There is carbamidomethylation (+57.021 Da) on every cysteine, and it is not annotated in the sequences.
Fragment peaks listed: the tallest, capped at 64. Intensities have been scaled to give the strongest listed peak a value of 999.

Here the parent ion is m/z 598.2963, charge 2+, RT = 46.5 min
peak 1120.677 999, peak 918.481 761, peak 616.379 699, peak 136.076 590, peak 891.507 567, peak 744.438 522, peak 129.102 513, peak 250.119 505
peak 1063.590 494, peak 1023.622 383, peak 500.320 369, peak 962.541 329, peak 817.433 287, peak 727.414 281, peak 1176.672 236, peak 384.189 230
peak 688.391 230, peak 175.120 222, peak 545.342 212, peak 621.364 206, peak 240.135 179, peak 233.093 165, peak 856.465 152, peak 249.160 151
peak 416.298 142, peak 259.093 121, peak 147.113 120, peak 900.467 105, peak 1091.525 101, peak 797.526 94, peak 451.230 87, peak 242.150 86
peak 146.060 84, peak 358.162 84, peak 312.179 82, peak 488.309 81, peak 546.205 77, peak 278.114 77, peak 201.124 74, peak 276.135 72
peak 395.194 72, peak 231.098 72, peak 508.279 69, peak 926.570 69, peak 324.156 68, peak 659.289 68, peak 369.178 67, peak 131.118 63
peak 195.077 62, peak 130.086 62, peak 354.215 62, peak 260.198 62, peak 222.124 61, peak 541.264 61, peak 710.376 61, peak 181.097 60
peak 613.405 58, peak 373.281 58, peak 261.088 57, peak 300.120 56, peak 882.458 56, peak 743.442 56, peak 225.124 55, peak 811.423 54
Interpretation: NYTEAEDLLK
Certainty: 99%
Chemical formula: C52H82N12O20; Calculated monoisotopic mass: 1194.5768 Da; Mass error: +1.0 ppm; Matched intensity: 30%; Bond coverage: 7 of 9; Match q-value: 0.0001; Source protein: Tetratricopeptide repeat protein (FUT82_13650, A0A0B7GWN1); Order not fixed by the main ion series: N1-Y2, A5-E6
Fragment annotation: y1-H2O (129.102), y1-NH3 (130.086), Y immonium (136.076), y1 (147.113), a2 (250.119), y2 (260.198), b2-NH3 (261.088), b2 (278.114), internal EDL (358.162), y3 (373.281), y8-NH3++ (451.230), y4 (488.309), y6 (688.391), y7 (817.433), y8-H2O (900.467), y8 (918.481)
Another precursor seems to contribute: EKEEVITAFQAELKR (3+, m/z 597.66): y1 (175.120), y3 (416.298), y4 (545.342), y5 (616.379), y6 (744.438), y7 (891.507), y8 (962.541), y9 (1063.590), y10 (1176.672)

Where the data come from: Sample conditions: organism: Treponema phagedenis; material: cell pellet. Peptides were generated by digestion with trypsin. Measured on Q Exactive.